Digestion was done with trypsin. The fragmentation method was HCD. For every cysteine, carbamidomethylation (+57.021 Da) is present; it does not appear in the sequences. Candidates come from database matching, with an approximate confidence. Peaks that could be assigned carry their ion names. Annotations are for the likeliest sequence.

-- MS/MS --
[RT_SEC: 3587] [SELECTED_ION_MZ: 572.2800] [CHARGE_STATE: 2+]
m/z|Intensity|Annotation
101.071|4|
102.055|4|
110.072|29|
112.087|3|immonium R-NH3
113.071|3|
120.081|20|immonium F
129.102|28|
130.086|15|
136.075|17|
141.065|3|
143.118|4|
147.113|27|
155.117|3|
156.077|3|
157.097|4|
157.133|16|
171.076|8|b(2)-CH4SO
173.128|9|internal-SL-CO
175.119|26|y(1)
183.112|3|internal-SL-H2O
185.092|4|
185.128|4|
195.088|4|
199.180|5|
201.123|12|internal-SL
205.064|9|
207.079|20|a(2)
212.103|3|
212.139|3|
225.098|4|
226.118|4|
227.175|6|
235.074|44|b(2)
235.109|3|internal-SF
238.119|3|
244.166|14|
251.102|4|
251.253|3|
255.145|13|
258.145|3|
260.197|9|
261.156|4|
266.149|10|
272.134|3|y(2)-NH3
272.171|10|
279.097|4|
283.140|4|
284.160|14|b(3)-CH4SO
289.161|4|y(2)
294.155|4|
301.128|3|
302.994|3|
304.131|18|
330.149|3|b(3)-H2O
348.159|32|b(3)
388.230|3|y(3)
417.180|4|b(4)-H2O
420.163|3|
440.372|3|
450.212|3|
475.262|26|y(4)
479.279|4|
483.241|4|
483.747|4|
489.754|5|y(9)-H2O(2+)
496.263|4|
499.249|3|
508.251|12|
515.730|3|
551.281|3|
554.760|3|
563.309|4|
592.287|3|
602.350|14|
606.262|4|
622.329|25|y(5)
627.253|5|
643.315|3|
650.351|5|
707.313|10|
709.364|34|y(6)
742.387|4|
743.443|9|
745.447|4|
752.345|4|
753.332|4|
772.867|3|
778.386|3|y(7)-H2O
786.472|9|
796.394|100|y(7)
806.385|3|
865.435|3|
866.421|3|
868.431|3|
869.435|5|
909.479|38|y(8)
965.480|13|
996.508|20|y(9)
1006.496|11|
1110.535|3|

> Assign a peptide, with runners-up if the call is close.
M[+15.9949]SLSSFSVNR
Match probability: 90%

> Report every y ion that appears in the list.
y1, y2, y3, y4, y5, y6, y7, y8 and y9.

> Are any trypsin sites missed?
No.

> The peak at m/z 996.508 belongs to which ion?
m/z 996.508 = y(9); the last 9 residues (SLSSFSVNR), charge 1+.